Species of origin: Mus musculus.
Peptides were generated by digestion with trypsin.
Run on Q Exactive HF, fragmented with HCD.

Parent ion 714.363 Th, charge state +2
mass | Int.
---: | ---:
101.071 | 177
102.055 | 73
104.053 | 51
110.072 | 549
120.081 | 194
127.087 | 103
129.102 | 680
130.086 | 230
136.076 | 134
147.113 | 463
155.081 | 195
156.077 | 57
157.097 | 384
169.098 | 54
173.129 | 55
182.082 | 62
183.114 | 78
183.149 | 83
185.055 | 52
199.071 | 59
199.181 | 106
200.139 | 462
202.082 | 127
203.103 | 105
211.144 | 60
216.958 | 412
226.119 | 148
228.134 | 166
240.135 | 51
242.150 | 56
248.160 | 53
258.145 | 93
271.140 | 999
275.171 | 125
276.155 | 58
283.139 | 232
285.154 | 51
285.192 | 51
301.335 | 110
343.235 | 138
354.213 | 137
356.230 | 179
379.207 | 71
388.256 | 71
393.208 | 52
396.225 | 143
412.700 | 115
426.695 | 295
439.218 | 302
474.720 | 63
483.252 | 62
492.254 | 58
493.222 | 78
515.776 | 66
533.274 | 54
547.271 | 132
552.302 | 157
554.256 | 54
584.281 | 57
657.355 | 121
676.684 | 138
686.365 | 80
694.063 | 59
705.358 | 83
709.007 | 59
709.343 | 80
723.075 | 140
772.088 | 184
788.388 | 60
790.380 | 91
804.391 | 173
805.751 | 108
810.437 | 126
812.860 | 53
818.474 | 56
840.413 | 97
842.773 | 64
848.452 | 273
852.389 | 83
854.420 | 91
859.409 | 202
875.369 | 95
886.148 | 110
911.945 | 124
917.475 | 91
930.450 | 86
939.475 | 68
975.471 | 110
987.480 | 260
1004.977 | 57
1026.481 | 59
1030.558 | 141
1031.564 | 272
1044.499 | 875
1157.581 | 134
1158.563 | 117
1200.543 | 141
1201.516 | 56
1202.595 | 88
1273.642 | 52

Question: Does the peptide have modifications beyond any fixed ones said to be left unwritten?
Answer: No, none.

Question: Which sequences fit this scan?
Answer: GVNIGGAGSYIYEK [0.99]

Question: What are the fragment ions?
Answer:
271.140  b3
1044.499  y10
129.102  a2
147.113  y1
157.097  b2
439.218  y3
987.480  y9
130.086  y1-NH3
228.134  int. IGG
552.302  y4
1157.581  y11
136.076  imm. Y
258.145  y2-H2O
930.450  y8
705.358  p-H2O 2+
102.055  imm. E
1026.481  y10-H2O
276.155  y2
285.154  int. NIG